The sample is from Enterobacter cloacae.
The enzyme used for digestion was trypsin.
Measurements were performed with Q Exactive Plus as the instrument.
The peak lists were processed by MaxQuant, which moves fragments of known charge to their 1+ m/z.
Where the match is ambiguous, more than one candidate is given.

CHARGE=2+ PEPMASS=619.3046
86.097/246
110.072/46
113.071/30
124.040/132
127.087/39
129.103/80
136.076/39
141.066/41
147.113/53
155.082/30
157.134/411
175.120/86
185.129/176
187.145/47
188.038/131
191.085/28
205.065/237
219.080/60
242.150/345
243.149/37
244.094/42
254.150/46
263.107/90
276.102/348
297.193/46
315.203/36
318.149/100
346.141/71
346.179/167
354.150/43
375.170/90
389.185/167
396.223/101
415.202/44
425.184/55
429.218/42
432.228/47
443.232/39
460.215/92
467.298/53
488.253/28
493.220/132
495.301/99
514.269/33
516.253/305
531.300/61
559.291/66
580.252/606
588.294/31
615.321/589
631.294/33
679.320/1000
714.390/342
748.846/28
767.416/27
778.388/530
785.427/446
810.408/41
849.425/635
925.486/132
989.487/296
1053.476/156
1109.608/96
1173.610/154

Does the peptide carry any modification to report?
Yes, it is modified: oxidation on M4 and oxidation on M9.

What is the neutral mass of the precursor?
Neutral mass = 2 × (m/z − 1.00728) = 1236.595 Da.

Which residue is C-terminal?
Residue: arginine (R).

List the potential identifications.
ALGM[Oxidation]AVVSM[Oxidation]GGGR 99%

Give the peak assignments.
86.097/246 [Imm-L/I]
110.072/46 [n/a]
113.071/30 [n/a]
124.040/132 [n/a]
127.087/39 [n/a]
129.103/80 [n/a]
136.076/39 [n/a]
141.066/41 [n/a]
147.113/53 [n/a]
155.082/30 [n/a]
157.134/411 [a2]
175.120/86 [y1]
185.129/176 [b2]
187.145/47 [n/a]
188.038/131 [n/a]
191.085/28 [internal M[Oxidation]A-28]
205.065/237 [internal GM[Oxidation]]
219.080/60 [internal M[Oxidation]A]
242.150/345 [b3]
243.149/37 [n/a]
244.094/42 [n/a]
254.150/46 [n/a]
263.107/90 [n/a]
276.102/348 [internal GM[Oxidation]A]
297.193/46 [n/a]
315.203/36 [n/a]
318.149/100 [internal LGM[Oxidation]]
346.141/71 [n/a]
346.179/167 [n/a]
354.150/43 [n/a]
375.170/90 [internal GM[Oxidation]AV]
389.185/167 [b4]
396.223/101 [b5-64]
415.202/44 [n/a]
425.184/55 [n/a]
429.218/42 [y5-64]
432.228/47 [n/a]
443.232/39 [n/a]
460.215/92 [n/a]
467.298/53 [n/a]
488.253/28 [n/a]
493.220/132 [y5]
495.301/99 [n/a]
514.269/33 [n/a]
516.253/305 [y6-64]
531.300/61 [a6]
559.291/66 [b6]
580.252/606 [y6]
588.294/31 [n/a]
615.321/589 [y7-64]
631.294/33 [n/a]
679.320/1000 [y7]
714.390/342 [y8-64]
748.846/28 [n/a]
767.416/27 [n/a]
778.388/530 [y8]
785.427/446 [y9-64]
810.408/41 [n/a]
849.425/635 [y9]
925.486/132 [n/a]
989.487/296 [y11-64]
1053.476/156 [y11]
1109.608/96 [n/a]
1173.610/154 [n/a]